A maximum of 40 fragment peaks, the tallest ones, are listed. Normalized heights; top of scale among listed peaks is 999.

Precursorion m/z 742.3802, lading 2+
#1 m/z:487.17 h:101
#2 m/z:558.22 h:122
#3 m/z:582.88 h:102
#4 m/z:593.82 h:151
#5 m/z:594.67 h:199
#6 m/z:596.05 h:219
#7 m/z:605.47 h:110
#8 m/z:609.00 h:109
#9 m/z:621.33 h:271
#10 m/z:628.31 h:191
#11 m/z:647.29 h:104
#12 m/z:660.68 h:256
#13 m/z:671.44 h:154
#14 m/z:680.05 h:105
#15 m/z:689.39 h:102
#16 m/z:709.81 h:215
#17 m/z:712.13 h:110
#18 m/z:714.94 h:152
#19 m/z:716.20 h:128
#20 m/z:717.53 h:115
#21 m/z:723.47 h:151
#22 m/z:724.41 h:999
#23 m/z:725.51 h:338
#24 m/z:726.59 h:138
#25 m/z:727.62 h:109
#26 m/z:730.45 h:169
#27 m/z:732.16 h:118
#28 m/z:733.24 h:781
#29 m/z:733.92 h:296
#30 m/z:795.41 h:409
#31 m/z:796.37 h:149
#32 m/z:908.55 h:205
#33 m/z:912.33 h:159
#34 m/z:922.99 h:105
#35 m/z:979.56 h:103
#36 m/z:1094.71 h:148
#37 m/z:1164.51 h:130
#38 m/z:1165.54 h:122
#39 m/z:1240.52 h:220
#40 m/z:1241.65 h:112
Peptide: ELFDALAQSQHPK
Estimated confidence: 99%
PTMs: none
Chemical formula: C66H102N18O21
Theoretical neutral mass: 1482.7467 Da
Matched intensity: 48%
Bond coverage: 6 of 12
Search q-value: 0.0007
Species: Ceratopteris richardii
Measured neutral mass: 1482.746 Da
Residues the ladder does not order: E1-F3, Q8-H11, P12-K13
Ion assignments: 724.41 y6; 733.24 parent-H2O^2+; 795.41 y7; 725.51 y6 13C; 1240.52 b11; 908.55 y8; 671.44 b6-H2O; 796.37 y7 13C; 1094.71 y10; 558.22 b5-H2O; 979.56 y9; 689.39 b6; 487.17 b4-H2O

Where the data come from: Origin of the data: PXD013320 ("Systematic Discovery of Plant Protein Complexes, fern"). The sample was obtained from Ceratopteris richardii. Sample details: run type: fraction series; material: frond extract; extract: native extract, size exclusion chromatography. Peptides were produced with trypsin as the protease. Note that the instrument was Orbitrap Fusion. Fragments were measured at unit resolution, so match them within 0.5 m/z.